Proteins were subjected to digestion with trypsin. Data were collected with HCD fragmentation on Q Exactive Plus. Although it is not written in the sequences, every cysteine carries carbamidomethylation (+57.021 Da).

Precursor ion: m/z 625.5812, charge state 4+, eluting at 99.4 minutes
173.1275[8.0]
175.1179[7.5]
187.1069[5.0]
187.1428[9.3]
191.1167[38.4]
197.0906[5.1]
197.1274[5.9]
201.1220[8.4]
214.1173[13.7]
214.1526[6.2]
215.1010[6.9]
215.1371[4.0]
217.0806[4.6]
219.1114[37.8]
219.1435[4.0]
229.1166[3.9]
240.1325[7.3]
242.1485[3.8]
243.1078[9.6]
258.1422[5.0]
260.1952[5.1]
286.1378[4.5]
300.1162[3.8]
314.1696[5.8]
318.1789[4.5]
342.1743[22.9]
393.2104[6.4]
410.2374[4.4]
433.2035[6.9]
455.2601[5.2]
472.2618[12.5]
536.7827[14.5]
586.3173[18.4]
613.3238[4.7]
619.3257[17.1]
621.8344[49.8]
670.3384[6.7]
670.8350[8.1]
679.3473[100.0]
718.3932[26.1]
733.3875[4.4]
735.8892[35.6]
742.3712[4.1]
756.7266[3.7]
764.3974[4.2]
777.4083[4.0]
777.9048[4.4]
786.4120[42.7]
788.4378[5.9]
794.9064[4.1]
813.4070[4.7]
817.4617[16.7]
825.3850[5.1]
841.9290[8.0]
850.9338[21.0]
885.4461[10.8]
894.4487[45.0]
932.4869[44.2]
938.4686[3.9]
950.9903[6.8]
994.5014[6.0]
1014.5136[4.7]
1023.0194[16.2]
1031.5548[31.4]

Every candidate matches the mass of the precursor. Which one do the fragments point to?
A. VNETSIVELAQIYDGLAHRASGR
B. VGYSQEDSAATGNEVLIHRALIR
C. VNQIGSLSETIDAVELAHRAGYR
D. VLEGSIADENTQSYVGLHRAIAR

C; VNQIGSLSETIDAVELAHRAGYR. For the b and y ions, the match counts are 5 for A, 1 for B, 16 for C and 2 for D.

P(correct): 0.99
Peak assignments: 679.3473 -> y12^2, 621.8344 -> y11^2, 894.4487 -> y16^2, 786.4120 -> y14^2, 735.8892 -> y13^2, 342.1743 -> b3, 850.9338 -> y15^2, 586.3173 -> y10^2, 1023.0194 -> y19^2, 536.7827 -> y9^2, 214.1173 -> b2, 472.2618 -> y8^2, 885.4461 -> y16-18^2, 243.1078 -> internal NQ, 187.1428 -> internal TI-28, 201.1220 -> internal SL, 670.8350 -> y12-17^2, 173.1275 -> internal SL-28, 841.9290 -> y15-18^2, 175.1179 -> y1, 240.1325 -> internal IGS-18, 950.9903 -> y17^2, 670.3384 -> y12-18^2, 214.1526 -> internal QI-28, 994.5014 -> y18^2, 197.1274 -> internal TI-18, 314.1696 -> internal ELA, 455.2601 -> b4, 197.0906 -> b2-17, 258.1422 -> internal IGS, 813.4070 -> y7-17, 613.3238 -> y11-17^2, 1014.5136 -> y19-17^2, 217.0806 -> internal SE, 286.1378 -> internal DAV, 777.9048 -> y14-17^2, 742.3712 -> y6-17, 777.4083 -> y14-18^2, 215.1371 -> internal TI, 229.1166 -> internal ID, 242.1485 -> internal QI